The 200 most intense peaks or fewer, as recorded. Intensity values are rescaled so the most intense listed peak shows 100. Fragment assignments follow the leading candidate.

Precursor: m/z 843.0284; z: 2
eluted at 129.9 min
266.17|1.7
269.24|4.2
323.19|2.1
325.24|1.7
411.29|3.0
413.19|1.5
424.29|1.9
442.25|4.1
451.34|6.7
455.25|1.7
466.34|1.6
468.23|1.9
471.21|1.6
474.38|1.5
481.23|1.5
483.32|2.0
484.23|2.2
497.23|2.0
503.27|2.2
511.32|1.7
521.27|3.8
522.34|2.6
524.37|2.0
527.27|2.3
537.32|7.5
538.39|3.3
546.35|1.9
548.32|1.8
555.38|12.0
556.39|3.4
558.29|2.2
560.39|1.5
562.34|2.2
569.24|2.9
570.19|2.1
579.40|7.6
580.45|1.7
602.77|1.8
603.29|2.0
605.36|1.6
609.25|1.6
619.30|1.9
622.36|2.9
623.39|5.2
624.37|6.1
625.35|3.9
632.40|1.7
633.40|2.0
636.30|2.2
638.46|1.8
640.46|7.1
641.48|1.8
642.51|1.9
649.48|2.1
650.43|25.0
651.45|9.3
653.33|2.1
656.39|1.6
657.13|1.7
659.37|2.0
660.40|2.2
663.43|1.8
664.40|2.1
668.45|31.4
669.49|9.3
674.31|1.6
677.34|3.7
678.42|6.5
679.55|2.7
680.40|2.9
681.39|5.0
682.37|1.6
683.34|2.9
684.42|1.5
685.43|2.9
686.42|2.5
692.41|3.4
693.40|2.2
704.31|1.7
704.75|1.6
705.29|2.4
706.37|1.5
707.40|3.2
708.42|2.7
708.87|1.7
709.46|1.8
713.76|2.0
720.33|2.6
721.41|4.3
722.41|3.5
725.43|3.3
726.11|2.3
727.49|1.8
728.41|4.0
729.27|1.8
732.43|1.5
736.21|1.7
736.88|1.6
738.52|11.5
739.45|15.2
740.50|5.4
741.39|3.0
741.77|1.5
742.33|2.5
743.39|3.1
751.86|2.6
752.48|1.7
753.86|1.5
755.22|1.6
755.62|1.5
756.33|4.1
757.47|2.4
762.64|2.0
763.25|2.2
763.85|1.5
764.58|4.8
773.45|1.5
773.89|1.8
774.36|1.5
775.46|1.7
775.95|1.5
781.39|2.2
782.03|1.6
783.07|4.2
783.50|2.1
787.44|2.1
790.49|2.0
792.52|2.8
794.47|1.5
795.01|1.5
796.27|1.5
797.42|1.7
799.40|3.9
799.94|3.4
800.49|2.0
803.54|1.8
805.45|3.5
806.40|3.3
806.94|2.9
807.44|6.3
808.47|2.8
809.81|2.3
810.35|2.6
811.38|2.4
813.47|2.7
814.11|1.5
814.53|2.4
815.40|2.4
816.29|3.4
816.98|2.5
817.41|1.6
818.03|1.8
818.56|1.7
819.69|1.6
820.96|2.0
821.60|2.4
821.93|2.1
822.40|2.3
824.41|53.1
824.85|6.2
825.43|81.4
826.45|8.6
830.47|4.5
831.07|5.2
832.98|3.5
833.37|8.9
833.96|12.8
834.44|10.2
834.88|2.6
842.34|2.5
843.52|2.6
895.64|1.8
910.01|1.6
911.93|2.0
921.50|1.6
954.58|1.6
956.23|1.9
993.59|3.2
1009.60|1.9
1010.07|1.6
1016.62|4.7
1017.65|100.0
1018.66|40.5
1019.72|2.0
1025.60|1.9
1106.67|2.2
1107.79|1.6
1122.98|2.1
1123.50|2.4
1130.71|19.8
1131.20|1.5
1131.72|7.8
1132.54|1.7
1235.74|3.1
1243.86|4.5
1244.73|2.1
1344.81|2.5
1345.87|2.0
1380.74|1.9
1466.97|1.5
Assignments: 451.34 [y1], 579.40 [y2], 692.41 [y3], 1017.65 [y6], 1130.71 [y7], 1243.86 [y8], 1344.81 [y9], 442.25 [b5], 555.38 [b6], 668.45 [b7], 993.59 [b10], 1106.67 [b11], 562.34 [y2-NH3], 323.19 [b4-H2O], 537.32 [b6-H2O], 650.43 [b7-H2O], 833.96 [p-H2O++], 538.39 [b6-H2O isotope], 556.39 [b6 isotope], 580.45 [y2 isotope], 651.45 [b7-H2O isotope], 669.49 [b7 isotope], 1018.66 [y6 isotope], 1107.79 [b11 isotope], 1244.73 [y8 isotope], 1345.87 [y9 isotope]
Top candidate: VLGATLLPDLIQK[iTRAQ8plex], 99%
Chemical formula: C71[13C]7H137N18[15N]O21
Calculated mass: 1684.0442 Da
Mass error: -1.1 ppm
Neutral mass: 1684.042 Da
Order taken from the database: V1-A4, P8-L10

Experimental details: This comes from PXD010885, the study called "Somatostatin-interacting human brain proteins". Sample organism: Homo sapiens. Streptavidin bead capture with biotinylated SST baits, acidic elution, TCEP reduction, 4-vinylpyridine alkylation, trypsin digestion, iTRAQ 8-plex labelling, pooled; C18 or high pH fractionation; nanoLC C18 on Orbitrap Fusion, SPS-MS3 (CID MS2, HCD MS3). Sample conditions: material: brain frontal lobe extract; clinical group: non-dementia postmortem; extract: streptavidin affinity capture eluate with biotinylated somatostatin peptide baits; mixed baits: SST28, SST14, SST14Δ7–10 control. Protease for the digest: trypsin. Instrument used: Orbitrap Fusion ETD. Fragmentation used: CID. Expect fragment mass errors of up to 0.5 m/z.